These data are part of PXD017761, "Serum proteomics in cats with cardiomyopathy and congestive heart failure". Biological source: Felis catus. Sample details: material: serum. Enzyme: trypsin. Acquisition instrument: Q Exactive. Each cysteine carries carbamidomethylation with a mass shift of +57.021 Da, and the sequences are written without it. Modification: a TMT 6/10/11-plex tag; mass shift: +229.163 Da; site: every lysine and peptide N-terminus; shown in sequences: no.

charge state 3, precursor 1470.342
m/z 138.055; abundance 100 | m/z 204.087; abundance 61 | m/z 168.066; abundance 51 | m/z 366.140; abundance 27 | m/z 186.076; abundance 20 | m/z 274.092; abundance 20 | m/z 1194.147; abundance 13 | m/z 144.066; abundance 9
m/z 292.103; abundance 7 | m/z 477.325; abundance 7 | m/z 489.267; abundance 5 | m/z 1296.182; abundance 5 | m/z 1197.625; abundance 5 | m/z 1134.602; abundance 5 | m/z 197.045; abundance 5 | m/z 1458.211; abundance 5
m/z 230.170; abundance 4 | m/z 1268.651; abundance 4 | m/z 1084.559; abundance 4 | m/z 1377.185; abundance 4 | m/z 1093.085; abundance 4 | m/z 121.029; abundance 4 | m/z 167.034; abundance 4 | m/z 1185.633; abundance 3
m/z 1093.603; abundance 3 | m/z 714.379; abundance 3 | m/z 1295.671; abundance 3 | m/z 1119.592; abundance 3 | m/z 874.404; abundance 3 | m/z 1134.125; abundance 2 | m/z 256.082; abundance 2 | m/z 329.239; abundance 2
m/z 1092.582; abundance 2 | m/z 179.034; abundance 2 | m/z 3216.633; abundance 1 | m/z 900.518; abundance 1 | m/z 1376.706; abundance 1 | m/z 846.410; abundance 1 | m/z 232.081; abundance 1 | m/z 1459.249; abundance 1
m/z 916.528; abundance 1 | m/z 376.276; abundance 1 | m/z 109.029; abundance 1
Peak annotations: y1 +K = 376.276 | y2 +T = 477.325 | y6 = 916.528 | b1 +V = 329.239 | b2 +C = 489.267 | b4 +PQ = 714.379 | b5 +C = 874.404 | b7 +PL = 1084.559 | b8 +L = 1197.625 | b9 +A = 1268.651 | a5 = 846.410 | HexNAc fragment oxonium = 138.055 | HexNAc fragment oxonium = 144.066 | HexNAc-2H2O oxonium = 168.066 | HexNAc-H2O oxonium = 186.076 | HexNAc oxonium = 204.087 | HexHexNAc oxonium = 366.140 | Y0 2+ = 1092.582 | Y1 2+ = 1194.147 | Y2 2+ = 1295.671 | Y3 2+ = 1376.706 | intact tag = 230.170 | Y0 2+ iso1 = 1093.085 | Y2 2+ iso1 = 1296.182
Assignment: VCPQCPLLAPLNDTK carrying about 2223 Da of N-glycan of unsettled composition, taking the precursor as the M+2 isotope peak [highly likely, 90%]
Measured neutral mass: 4408.004 Da